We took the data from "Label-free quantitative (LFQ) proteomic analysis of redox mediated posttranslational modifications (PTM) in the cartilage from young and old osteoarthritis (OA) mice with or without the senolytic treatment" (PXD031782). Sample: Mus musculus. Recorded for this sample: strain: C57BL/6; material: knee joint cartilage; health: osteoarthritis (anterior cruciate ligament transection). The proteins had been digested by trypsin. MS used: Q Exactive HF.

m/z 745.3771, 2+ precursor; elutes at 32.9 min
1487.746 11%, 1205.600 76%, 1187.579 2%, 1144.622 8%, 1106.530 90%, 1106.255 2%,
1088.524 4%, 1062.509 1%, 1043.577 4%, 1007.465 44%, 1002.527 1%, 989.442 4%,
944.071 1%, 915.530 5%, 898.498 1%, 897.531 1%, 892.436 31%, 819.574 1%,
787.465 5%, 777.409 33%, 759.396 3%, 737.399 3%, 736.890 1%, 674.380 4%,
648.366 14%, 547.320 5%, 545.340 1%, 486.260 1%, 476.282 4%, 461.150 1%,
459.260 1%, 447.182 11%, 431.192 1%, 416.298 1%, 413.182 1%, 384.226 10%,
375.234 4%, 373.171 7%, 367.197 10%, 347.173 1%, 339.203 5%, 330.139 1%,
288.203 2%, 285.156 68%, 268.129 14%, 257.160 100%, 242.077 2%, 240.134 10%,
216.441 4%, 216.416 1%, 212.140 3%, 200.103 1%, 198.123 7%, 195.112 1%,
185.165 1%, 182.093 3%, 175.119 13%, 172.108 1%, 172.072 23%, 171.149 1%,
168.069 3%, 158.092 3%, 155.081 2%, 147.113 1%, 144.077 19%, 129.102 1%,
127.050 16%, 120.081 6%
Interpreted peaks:
| m/z | ion |
|---|---|
| 144.077 | a1 |
| 158.092 | y1-NH3 |
| 172.072 | b1 |
| 175.119 | y1 |
| 257.160 | a2 |
| 268.129 | b2-NH3 |
| 285.156 | b2 |
| 288.203 | y2 |
| 367.197 | b3-NH3 |
| 375.234 | y3 |
| 384.226 | b3 |
| 459.260 | y4-NH3 |
| 461.150 | int DDET |
| 476.282 | y4 |
| 547.320 | y5 |
| 648.366 | y6 |
| 759.396 | y7-H2O |
| 777.409 | y7 |
| 892.436 | y8 |
| 1007.465 | y9 |
| 1088.524 | y10-H2O |
| 1106.530 | y10 |
| 1187.579 | y11-H2O |
| 1205.600 | y11 |
Best candidate: [Carbamidomethyl]-NLVVDDETATSLR
Posterior probability: 75%
Measured neutral mass: 1488.740 Da